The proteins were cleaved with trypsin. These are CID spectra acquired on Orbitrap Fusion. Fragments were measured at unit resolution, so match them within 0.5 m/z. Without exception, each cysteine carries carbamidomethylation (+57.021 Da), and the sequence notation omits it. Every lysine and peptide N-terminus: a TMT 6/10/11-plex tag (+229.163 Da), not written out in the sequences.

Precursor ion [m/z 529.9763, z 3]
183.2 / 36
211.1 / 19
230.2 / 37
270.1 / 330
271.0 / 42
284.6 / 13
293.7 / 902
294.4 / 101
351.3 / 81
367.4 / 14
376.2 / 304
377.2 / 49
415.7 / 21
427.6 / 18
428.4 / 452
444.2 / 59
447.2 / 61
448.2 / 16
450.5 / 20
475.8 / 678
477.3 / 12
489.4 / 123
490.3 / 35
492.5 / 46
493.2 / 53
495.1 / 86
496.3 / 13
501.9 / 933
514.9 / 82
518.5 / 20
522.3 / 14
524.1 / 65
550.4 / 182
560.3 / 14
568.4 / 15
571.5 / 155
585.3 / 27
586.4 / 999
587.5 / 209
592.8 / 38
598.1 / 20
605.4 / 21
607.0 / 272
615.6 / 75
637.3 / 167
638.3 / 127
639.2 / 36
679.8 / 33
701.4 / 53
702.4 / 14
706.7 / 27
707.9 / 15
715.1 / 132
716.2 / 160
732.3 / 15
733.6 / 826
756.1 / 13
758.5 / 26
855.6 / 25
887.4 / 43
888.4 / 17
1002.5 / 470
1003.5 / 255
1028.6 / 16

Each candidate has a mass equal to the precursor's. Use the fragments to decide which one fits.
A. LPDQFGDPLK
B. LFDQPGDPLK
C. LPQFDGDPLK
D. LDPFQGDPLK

Option B.

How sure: almost certain
Ion assignments: {"376.2": "y1", "489.4": "y2", "586.4": "y3", "293.7": "y3++", "701.4": "y4", "351.3": "y4++", "758.5": "y5", "855.6": "y6", "428.4": "y6++", "492.5": "y7++", "605.4": "b3", "733.6": "b4", "415.7": "b5++", "887.4": "b6", "444.2": "b6++", "1002.5": "b7", "501.9": "b7++", "607.0": "b9++", "524.1": "precursor-H2O+++", "377.2": "y1 isotope", "587.5": "y3 isotope", "702.4": "y4 isotope", "888.4": "b6 isotope", "1003.5": "b7 isotope"}